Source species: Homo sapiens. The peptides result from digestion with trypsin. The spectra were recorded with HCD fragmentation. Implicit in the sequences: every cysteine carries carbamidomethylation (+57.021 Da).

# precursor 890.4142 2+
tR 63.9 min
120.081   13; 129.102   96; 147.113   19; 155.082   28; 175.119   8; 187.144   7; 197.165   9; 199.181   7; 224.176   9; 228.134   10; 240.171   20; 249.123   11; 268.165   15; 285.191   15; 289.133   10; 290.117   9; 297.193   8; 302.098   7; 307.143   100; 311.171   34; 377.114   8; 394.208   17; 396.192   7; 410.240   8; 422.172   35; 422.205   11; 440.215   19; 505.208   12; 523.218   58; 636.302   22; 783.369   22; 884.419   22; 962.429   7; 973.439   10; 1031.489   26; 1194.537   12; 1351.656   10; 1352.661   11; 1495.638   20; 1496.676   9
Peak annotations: 147.113 -> y1 +K, 307.143 -> y2 +C, 422.172 -> y3 +D, 523.218 -> y4 +T, 636.302 -> y5 +I, 783.369 -> y6 +F, 884.419 -> y7 +T, 1031.489 -> y8 +F, 1495.638 -> y12, 285.191 -> b2 +[Carbamyl]-KI, 129.102 -> y1-H2O, 289.133 -> y2-H2O, 290.117 -> y2-NH3, 505.208 -> y4-H2O, 268.165 -> b2-NH3, 440.215 -> b4-NH3, 249.123 -> internal FT, 302.098 -> internal GDE, 377.114 -> internal TDC, 396.192 -> internal FTF, 120.081 -> immonium F
Top candidate: [Carbamyl]-KIGDEYFTFITDCK [99%]
Theoretical neutral mass: 1778.8185 Da | Precursor error: -2.6 ppm | Matched intensity: 70% | Protein's organism: Homo sapiens | Measured neutral mass: 1778.814 Da | Stretches of unproven order: K1-I2, G3-Y6